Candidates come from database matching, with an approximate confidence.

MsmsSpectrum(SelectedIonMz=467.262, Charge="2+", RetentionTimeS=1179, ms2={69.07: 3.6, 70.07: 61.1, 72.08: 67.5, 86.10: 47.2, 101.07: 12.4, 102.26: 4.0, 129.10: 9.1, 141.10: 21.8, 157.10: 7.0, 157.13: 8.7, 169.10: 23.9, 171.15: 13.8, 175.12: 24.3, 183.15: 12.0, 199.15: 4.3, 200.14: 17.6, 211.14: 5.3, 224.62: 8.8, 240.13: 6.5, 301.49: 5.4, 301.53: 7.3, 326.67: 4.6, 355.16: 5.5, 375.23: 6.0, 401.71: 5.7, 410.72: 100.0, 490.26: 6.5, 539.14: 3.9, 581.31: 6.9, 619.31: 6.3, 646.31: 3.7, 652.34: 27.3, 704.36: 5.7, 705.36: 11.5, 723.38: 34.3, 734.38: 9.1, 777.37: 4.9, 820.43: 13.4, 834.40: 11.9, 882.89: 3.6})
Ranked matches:
  IPAADYKR	0.99
Mods: none
Monoisotopic mass: 932.5080 Da
Intensity explained: 64%
Precursor neutral mass: 932.509 Da
Stretches of unproven order: D5-K7
Peak labels: 175.12 y1; 581.31 y4; 652.34 y5; 326.67 y5++; 723.38 y6; 820.43 y7; 410.72 y7++; 211.14 b2; 705.36 y6-H2O; 401.71 y7-H2O++; 183.15 a2; 141.10 internal PA-CO; 169.10 internal PA; 240.13 internal PAA; 355.16 internal PAAD; 70.07 immonium P; 86.10 immonium L/I
Likely interfering peptide: VGGTEDSIR, 2+, precursor 467.24. Ions: 157.10 b2; 375.23 y3; 490.26 y4; 619.31 y5; 834.40 y8

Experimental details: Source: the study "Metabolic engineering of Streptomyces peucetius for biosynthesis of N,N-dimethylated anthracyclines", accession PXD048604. Origin (species): Streptomyces peucetius subsp. caesius. Protein digestion was performed with trypsin. Run on Q Exactive HF, fragmented with HCD.